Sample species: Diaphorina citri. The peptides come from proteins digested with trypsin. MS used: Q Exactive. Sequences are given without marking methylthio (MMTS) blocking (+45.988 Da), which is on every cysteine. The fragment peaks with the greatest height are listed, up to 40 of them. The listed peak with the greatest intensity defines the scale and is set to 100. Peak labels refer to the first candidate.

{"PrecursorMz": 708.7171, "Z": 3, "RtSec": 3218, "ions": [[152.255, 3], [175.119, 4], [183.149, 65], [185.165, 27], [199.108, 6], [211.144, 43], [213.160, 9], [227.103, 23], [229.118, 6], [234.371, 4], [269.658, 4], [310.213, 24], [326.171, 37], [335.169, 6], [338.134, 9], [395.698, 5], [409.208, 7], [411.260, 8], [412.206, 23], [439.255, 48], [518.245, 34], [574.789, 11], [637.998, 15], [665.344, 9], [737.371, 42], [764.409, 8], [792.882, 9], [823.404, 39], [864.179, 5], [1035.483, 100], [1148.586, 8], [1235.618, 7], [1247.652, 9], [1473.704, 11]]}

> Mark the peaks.
1035.48 → y(9)
183.15 → int PI-CO
439.26 → int PIVE
211.14 → int PI
737.37 → y(13)^2
823.40 → y(7)
326.17 → int VEP
518.25 → y(9)^2
185.17 → a(2)
310.21 → b(3)
227.10 → int EP
412.21 → y(7)^2
638.00 → y(17)^3
574.79 → y(10)^2
213.16 → b(2)
792.88 → y(14)-H2O^2
199.11 → int EP-CO
229.12 → int VE
335.17 → y(5)^2
175.12 → y(1)

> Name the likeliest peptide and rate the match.
IVPIVEPEVLPDGPHDLER [0.99]